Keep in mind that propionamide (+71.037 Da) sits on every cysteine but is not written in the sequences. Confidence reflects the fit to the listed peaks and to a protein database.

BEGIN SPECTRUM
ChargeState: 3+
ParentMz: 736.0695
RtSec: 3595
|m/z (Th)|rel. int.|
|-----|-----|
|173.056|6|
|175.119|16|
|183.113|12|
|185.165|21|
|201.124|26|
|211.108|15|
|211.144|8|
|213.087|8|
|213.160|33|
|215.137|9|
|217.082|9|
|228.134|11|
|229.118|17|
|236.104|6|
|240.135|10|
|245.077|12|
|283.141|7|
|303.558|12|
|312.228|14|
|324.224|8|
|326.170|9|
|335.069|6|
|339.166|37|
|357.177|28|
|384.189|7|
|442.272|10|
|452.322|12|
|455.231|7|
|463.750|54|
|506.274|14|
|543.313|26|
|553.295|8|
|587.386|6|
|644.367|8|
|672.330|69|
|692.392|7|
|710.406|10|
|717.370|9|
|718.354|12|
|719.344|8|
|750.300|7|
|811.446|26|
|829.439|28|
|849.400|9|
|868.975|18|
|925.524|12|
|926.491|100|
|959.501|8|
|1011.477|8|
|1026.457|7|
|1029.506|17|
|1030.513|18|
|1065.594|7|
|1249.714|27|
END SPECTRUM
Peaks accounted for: 543.313 (y5); 644.367 (y6 +T); 829.439 (y8 +GQ); 926.491 (y9 +P); 463.750 (y9++); 1249.714 (y12 +PLL); 868.975 (y16++); 925.524 (y17++ +I); 229.118 (b2 +EV); 357.177 (b3 +Q); 211.108 (b2-H2O); 339.166 (b3-H2O); 553.295 (b5-H2O); 201.124 (a2); 211.144 (int PL); 215.137 (int IT); 228.134 (int VQ); 283.141 (int PGQ); 326.170 (int PEV); 384.189 (int PGQT); 452.322 (int KPLL)
Ranked matches:
1) EVQITEEKPLLPGQTPEVAK	highly likely, 90%
Chemical formula: C98H164N24O33 | Error: -1.2 ppm | Cleavages seen: 8 of 19 | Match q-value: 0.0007 | Order not fixed by the main ion series: E1-V2, T5-K8, P9-L11, G13-Q14, P16-K20

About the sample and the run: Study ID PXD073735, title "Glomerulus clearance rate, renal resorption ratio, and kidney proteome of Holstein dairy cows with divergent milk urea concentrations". The sample was obtained from Bos taurus. Sample details: strain: German Holstein; material: kidney cortex and medulla; medium: total mixed ration, 15% crude protein. Digestion protease: trypsin. The instrument used was Q Exactive HF.